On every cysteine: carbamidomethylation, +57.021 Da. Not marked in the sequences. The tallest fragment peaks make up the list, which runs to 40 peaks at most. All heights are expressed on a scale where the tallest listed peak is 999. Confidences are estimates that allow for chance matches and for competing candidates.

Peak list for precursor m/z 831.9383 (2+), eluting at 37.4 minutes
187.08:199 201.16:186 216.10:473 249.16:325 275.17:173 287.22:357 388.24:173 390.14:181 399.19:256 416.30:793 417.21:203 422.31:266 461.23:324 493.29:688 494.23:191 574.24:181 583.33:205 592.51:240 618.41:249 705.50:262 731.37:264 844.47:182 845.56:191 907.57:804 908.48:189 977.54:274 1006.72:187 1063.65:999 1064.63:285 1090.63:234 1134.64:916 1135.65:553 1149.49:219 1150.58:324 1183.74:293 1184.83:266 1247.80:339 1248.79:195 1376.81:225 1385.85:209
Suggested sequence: TNAELAGVSDLVAFQK
Probability: 99%
Modified residues: none
Formula: C73H119N19O25
Theoretical neutral mass: 1661.8625 Da
Backbone bonds with an ion: 12 of 15
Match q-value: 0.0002
Measured neutral mass: 1661.862 Da
Stretches of unproven order: T1-N2, S9-D10, Q15-K16
Fragment annotation: 275.17 (y2 +QK) | 422.31 (y3 +F) | 493.29 (y4 +A) | 592.51 (y5 +V) | 705.50 (y6 +L) | 907.57 (y8 +SD) | 1006.72 (y9 +V) | 1063.65 (y10 +G) | 1134.64 (y11 +A) | 1247.80 (y12 +L) | 1376.81 (y13 +E) | 216.10 (b2 +TN) | 287.22 (b3 +A) | 416.30 (b4 +E) | 399.19 (b4-NH3) | 583.33 (b6-NH3) | 388.24 (a4) | 417.21 (b4 isotope) | 494.23 (y4 isotope) | 908.48 (y8 isotope) | 1064.63 (y10 isotope) | 1135.65 (y11 isotope) | 1248.79 (y12 isotope)

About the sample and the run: Sample details: organism: enrichment culture (Acetobacterium wieringae and Comamonas sp.); material: cells; medium: H2/bicarbonate minimal medium; treatment: isoprene; time: 10 days. Protein cleavage by trypsin. Fragmentation was carried out by HCD, with Orbitrap Fusion Lumos as the instrument. Fragments were measured at unit resolution, so match them within 0.5 m/z.